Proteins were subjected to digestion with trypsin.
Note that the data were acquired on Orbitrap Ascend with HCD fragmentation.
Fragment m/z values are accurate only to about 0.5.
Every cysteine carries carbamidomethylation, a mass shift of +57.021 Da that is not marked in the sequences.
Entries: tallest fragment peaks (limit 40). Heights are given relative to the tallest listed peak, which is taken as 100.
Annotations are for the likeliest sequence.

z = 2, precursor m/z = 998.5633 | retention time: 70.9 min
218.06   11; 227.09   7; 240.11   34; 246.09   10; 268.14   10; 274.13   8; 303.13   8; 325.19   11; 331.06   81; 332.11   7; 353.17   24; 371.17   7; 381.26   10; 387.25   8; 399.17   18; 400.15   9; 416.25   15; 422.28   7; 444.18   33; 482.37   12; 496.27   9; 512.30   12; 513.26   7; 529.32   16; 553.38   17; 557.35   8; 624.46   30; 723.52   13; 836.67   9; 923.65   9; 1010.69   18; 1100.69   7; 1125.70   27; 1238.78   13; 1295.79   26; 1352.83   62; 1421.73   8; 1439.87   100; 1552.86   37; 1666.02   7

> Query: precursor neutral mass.
It comes to 1995.112 Da, via (m/z − 1.00728) × 2.

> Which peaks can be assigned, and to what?
268.14 = y2; 381.26 = y3; 482.37 = y4; 553.38 = y5; 624.46 = y6; 723.52 = y7; 836.67 = y8; 923.65 = y9; 1010.69 = y10; 1125.70 = y11; 1238.78 = y12; 1295.79 = y13; 1352.83 = y14; 1439.87 = y15; 1552.86 = y16; 1666.02 = y17; 331.06 = b3; 444.18 = b4; 557.35 = b5; 1421.73 = y15-18; 303.13 = a3; 416.25 = a4; 529.32 = a5

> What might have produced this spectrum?
IGCLLSGGLDSSLVAATLLK[+8.0142]
Assignment confidence: secure

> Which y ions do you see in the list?
y2, y3, y4, y5, y6, y7, y8, y9, y10, y11, y12, y13, y14, y15, y16 and y17.

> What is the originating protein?
Asparagine synthetase [glutamine-hydrolyzing] (ASNS, P08243), residues 253 to 272.

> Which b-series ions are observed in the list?
b3, b4 and b5.

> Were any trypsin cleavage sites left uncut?
None present.